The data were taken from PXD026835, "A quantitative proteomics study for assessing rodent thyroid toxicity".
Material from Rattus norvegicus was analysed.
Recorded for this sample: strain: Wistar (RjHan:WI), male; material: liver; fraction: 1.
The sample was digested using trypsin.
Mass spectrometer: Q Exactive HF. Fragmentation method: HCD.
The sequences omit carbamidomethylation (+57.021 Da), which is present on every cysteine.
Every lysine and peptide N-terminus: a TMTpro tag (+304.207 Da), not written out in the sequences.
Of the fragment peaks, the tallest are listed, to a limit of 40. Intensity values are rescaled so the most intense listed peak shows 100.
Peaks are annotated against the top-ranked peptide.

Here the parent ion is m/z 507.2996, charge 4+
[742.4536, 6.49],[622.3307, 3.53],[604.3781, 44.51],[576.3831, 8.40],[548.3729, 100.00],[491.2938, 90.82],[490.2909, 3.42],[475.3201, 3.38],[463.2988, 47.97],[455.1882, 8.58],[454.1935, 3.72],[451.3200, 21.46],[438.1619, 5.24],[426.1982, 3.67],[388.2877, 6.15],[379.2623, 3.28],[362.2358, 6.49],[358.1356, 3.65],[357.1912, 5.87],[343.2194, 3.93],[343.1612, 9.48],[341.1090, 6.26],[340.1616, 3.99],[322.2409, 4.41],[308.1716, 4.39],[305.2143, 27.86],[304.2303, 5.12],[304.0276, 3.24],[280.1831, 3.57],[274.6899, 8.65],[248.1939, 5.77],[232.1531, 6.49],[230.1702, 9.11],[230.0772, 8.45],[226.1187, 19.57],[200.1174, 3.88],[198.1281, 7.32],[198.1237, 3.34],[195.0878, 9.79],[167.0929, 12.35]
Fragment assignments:
167.0929 internal GH-28
195.0878 internal GH
198.1237 internal PQ-28
226.1187 internal PQ
230.0772 internal ND
274.6899 y2^2
305.2143 cleaved tag
308.1716 internal LGH
340.1616 internal PQN
343.1612 internal NDL
343.2194 y3^2
358.1356 internal QND
451.3200 y1
455.1882 internal PQND
463.2988 a1
491.2938 b1
548.3729 y2
576.3831 a2
604.3781 b2
742.4536 y4
Candidate peptides:
* WIPQNDLLGHPK (confidence 0.35)
* WLPQNDLLGHPK (confidence 0.30)
* WLPQNDILGHPK (confidence 0.30)
These differ only by I and L, which have the same mass.